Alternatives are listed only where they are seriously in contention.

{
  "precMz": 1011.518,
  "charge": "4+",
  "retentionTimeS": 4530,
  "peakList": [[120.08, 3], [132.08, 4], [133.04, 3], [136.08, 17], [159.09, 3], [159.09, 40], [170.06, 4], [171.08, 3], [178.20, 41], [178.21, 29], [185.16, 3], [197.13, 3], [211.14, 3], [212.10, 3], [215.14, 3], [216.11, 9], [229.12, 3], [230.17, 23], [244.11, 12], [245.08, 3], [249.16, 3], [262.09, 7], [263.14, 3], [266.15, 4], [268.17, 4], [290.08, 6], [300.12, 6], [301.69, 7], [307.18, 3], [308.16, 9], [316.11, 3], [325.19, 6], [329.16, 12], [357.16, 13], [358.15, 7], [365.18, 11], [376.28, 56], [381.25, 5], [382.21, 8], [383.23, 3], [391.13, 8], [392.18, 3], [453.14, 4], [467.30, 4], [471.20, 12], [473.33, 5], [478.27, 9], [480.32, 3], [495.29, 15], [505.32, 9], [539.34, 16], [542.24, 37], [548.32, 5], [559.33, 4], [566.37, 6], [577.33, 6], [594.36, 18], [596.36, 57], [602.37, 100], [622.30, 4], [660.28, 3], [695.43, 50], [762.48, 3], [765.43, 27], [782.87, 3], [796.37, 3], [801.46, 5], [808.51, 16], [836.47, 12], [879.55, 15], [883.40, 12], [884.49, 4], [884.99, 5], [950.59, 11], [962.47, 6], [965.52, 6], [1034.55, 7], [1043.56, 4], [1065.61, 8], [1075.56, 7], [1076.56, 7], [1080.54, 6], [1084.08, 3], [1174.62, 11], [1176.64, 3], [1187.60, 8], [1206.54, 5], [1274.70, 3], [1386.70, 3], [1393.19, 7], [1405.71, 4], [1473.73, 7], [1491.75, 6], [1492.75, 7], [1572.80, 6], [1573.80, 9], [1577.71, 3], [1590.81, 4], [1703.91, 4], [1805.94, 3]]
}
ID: NPLGLVPVLENSQGHLVTESVITC[+57.0215]EYLDEAYPEK[+229.1629] (prob. 0.90)
PTMs: carbamidomethylation on C24 and a TMT 6/10/11-plex tag on K34
Explained intensity: 40%
Backbone bonds with an ion: 13 of 33
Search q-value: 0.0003
From protein: Glutathione S-transferase omega-1 (Gsto1, O09131)
Protein positions: 67-100
Order taken from the database: N1-P2, P7-V17, T18-L27
Fragment assignments:
133.04 imm C(cam)
136.08 imm Y
212.10 b2
230.17 cleaved tag
268.17 internal PLG
301.69 y3^2
307.18 b3-18
308.16 b3-17
316.11 internal DEA
325.19 b3
365.18 b4-17
376.28 y1
381.25 internal PLGL
382.21 b4
391.13 internal TC[+57.0215]E
392.18 internal YLD
453.14 internal C[+57.0215]EY
467.30 a5
478.27 b5-17
480.32 internal PLGLV
495.29 b5
505.32 y2
566.37 a6
577.33 b6-17
594.36 b6
602.37 y3
765.43 y4
836.47 y5
884.49 b17^2
884.99 b17^2 M+1
965.52 y6
1080.54 y7
1084.08 b21-17^2

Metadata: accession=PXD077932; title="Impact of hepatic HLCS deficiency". Taxonomy: Mus musculus. Sample details: run type: fraction series; material: liver; genotype: Hlcs floxed; time: 24 h fasted; tmt mix: eGFP-injected control and iCre-injected Hlcs liver knockout; fraction: 14. Proteolysis: trypsin. Spectra were acquired by HCD fragmentation; the instrument was Orbitrap Fusion Lumos.